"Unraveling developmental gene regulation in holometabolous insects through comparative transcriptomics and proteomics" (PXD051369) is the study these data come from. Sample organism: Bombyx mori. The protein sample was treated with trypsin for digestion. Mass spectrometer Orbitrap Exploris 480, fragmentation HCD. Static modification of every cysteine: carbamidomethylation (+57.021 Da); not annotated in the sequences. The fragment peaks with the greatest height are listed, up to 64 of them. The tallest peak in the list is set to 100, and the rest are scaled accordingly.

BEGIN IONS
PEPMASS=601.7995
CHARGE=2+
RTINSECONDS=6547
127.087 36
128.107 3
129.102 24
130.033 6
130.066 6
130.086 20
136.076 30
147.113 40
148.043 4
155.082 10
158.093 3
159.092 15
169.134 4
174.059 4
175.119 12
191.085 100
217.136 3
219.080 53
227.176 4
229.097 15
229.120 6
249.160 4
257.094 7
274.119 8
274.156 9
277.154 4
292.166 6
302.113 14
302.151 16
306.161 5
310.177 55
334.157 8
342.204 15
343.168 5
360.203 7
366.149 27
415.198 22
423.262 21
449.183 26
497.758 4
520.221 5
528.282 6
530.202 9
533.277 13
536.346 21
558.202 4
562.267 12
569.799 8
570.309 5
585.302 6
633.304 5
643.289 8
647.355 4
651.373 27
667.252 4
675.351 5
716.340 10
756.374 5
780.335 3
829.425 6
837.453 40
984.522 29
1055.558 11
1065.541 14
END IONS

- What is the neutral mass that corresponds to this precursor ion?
  Neutral mass: 1201.584 Da; formula: (m/z − 1.00728) × 2.

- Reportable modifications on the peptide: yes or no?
  Yes, modified as follows: oxidation on M1.

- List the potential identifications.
  M[+15.9949]AFWDLLYK (secure)

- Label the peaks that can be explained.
  147.113 y(1), 310.177 y(2), 423.262 y(3), 536.346 y(4), 651.373 y(5), 837.453 y(6), 984.522 y(7), 1055.558 y(8), 528.282 y(8)^2, 219.080 b(2), 366.149 b(3), 667.252 b(5), 780.335 b(6), 129.102 y(1)-H2O, 130.086 y(1)-NH3, 292.166 y(2)-H2O, 155.082 b(2)-CH4SO, 302.151 b(3)-CH4SO, 716.340 b(6)-CH4SO, 829.425 b(7)-CH4SO, 191.085 a(2), 569.799 parent-CH4SO^2, 227.176 int(LL), 229.120 int(DL), 249.160 int(LY-CO), 274.119 int(WD-CO), 277.154 int(LY), 302.113 int(WD), 306.161 int(FW-CO), 334.157 int(FW), 342.204 int(DLL), 415.198 int(WDL), 449.183 int(FWD), 520.221 int(AFWD), 562.267 int(FWDL), 136.076 immonium Y, 159.092 immonium W

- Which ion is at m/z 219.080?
  m/z 219.080 is identified as b(2), representing the first 2 residues (MA), charge 1+.

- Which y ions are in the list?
  y1, y2, y3, y4, y5, y6, y7 and y8.